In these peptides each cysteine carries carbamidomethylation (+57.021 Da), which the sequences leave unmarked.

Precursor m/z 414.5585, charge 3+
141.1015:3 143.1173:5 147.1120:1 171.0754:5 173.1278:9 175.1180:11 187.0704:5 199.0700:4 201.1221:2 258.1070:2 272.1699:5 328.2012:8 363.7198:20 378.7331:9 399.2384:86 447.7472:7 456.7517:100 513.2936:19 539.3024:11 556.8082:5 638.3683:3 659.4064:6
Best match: ESLN[+0.9840]AAVQRPR (near certain)
Formula: C51H88N18O18 | Calculated monoisotopic mass: 1240.6524 Da | Mass error: +1.0 ppm | Intensity explained: 89% | Backbone bonds with an ion: 8 of 10 | Neutral mass: 1240.654 Da
Fragment matches: 173.1278 (int. SL-CO), 175.1180 (y1), 187.0704 (int. N[+0.9840]A), 199.0700 (b2-H2O), 201.1221 (int. SL), 258.1070 (int. N[+0.9840]AA), 272.1699 (y2), 328.2012 (y5^2), 363.7198 (y6^2), 399.2384 (y7^2), 456.7517 (y8^2), 513.2936 (y9^2), 539.3024 (y4-NH3), 556.8082 (y10^2), 638.3683 (y5-NH3)

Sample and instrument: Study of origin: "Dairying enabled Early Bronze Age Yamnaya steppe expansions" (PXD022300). Sample conditions: organism: Homo sapiens; material: dental calculus (ancient). The protease here was trypsin. Acquisition was done on Q Exactive HF.